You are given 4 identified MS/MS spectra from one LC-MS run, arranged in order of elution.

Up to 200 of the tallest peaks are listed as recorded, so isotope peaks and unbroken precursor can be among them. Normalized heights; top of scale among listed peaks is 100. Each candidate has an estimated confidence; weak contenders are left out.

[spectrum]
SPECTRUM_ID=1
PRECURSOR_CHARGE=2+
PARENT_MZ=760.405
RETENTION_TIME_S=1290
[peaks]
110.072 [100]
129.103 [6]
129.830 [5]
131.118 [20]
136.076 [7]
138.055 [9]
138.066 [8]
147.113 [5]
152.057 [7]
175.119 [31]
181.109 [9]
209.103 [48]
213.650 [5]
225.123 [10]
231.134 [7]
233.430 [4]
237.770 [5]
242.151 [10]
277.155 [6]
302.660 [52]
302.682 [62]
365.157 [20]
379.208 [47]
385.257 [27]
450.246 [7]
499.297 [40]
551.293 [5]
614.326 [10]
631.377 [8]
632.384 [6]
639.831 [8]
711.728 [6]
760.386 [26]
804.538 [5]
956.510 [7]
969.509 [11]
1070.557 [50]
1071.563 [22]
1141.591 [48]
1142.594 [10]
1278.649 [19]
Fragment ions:
110.072 → H immonium
175.119 → y1
181.109 → int HA-CO
209.103 → int HA
225.123 → b2-NH3
242.151 → b2
379.208 → b3
385.257 → y3
450.246 → b4
499.297 → y4
551.293 → b5
614.326 → y5
639.831 → y11²⁺
969.509 → y8
1070.557 → y9
1071.563 → y9 M+1
1141.591 → y10
1142.594 → y10 M+1
1278.649 → y11
Rank 1: LQHATNQLDNPIR, probability 99%
Formula: C64H106N22O21
Observed mass: 1518.795 Da

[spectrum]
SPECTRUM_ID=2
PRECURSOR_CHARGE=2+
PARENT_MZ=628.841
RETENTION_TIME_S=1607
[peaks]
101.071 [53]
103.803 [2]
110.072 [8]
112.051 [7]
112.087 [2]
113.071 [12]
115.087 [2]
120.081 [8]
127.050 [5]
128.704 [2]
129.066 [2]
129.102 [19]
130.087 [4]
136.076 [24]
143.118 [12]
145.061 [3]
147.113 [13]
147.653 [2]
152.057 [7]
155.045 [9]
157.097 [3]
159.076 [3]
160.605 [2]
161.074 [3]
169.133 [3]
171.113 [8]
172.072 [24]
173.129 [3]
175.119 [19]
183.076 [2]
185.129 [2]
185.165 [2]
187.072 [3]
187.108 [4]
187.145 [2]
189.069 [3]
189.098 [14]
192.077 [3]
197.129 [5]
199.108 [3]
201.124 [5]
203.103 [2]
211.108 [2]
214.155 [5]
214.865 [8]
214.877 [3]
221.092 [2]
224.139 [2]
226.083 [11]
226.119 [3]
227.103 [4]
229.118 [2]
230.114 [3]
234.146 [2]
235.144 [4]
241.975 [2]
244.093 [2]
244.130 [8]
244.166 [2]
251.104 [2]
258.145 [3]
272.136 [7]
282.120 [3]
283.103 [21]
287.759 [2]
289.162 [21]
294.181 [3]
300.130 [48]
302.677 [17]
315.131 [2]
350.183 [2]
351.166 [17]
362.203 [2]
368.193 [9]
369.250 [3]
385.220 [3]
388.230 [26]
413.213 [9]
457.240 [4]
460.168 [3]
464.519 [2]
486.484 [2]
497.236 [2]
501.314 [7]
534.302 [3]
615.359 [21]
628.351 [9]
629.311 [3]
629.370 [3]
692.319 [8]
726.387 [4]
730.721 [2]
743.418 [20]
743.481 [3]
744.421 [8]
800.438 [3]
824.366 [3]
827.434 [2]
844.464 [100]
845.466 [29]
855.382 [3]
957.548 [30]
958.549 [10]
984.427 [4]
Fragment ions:
101.071 → Q immonium
112.087 → R-NH3 immonium
155.045 → b2-NH3
172.072 → b2
175.119 → y1
230.114 → int TQ
272.136 → a3
282.120 → b3-H2O
283.103 → b3-NH3
289.162 → y2
300.130 → b3
385.220 → a4
388.230 → y3
413.213 → b4
457.240 → int NQIT
497.236 → b5-NH3
501.314 → y4
534.302 → y9-H2O²⁺
615.359 → y5
726.387 → y6-NH3
743.418 → y6
744.421 → y6 M+1
827.434 → y7-NH3
844.464 → y7
845.466 → y7 M+1
957.548 → y8
958.549 → y8 M+1
Rank 1: GNQITQNIVNR, probability 99%
Formula: C51H89N19O18
Observed mass: 1255.667 Da

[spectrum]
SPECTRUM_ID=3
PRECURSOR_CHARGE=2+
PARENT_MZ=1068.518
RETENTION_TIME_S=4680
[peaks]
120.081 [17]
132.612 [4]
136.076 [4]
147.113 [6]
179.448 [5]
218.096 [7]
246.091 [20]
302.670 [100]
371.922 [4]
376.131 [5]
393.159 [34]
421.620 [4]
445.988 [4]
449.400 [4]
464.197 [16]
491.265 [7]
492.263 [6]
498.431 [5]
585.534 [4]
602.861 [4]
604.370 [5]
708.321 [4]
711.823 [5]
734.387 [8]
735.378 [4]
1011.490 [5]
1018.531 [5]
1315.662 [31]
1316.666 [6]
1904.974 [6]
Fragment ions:
120.081 → F immonium
147.113 → y1
218.096 → a2
246.091 → b2
376.131 → b3-NH3
393.159 → b3
464.197 → b4
491.265 → y4
734.387 → y7
1011.490 → y20²⁺
1018.531 → y10
1315.662 → y13
1316.666 → y13 M+1
Rank 1: NMFAVGSNPEAANVSGVNVMK, probability 90%
Formula: C90H146N26O30S2
Observed mass: 2135.021 Da

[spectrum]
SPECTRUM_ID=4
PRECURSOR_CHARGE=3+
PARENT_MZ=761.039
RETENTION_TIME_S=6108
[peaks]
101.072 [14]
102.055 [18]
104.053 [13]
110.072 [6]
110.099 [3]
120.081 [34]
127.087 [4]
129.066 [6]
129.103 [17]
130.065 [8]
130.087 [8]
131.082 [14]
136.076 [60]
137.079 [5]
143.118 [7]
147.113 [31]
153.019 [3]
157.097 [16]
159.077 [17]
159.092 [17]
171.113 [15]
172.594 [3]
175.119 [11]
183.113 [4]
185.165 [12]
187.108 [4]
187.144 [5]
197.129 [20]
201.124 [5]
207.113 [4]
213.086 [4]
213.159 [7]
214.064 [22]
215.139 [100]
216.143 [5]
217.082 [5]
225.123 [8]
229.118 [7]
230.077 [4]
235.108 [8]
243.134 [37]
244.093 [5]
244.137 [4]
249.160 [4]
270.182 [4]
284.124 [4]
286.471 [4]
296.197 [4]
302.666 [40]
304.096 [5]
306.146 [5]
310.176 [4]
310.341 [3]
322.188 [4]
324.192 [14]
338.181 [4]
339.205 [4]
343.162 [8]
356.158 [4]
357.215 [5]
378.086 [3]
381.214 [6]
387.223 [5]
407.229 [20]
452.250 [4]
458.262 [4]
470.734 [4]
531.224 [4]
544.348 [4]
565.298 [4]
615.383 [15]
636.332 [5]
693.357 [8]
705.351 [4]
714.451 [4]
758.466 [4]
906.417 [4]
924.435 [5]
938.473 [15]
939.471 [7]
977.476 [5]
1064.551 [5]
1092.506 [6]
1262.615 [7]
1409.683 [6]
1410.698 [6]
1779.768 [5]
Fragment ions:
101.072 → int GA-CO
102.055 → a1
104.053 → M immonium
110.072 → H immonium
120.081 → F immonium
129.066 → int GA
129.103 → y1-H2O
130.087 → y1-NH3
131.082 → int AS-CO
136.076 → Y immonium
137.079 → Y immonium M+1
143.118 → int GL-CO
147.113 → y1
157.097 → int VG
159.077 → int AS
171.113 → int GL
185.165 → int IV-CO
201.124 → int LD-CO
213.159 → int IV
215.139 → a2
216.143 → a2 M+1
225.123 → b2-H2O
229.118 → int LD
243.134 → b2
244.093 → int GAD
244.137 → b2 M+1
270.182 → int IVG
304.096 → int DGM
310.176 → y2
324.192 → b3-H2O
343.162 → int VGAD
381.214 → b4-H2O
407.229 → y3
452.250 → b5-H2O
565.298 → y5
636.332 → y6
693.357 → y7
705.351 → y13²⁺
906.417 → y17²⁺
977.476 → y9
1092.506 → y10
1262.615 → y12
1409.683 → y13
1410.698 → y13 M+1
Rank 1: EIVGADGMVFGLDHFGASAPYK, probability 99%
Formula: C104H153N25O31S
Observed mass: 2280.095 Da

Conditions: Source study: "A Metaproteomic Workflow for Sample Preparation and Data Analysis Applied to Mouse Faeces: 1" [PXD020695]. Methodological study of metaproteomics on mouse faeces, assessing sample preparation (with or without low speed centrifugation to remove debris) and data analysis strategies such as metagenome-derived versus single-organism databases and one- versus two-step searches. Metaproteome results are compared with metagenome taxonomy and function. Sample conditions: organism: mouse gut metagenome; material: faeces. Protease: trypsin. Acquired on Q Exactive HF with HCD.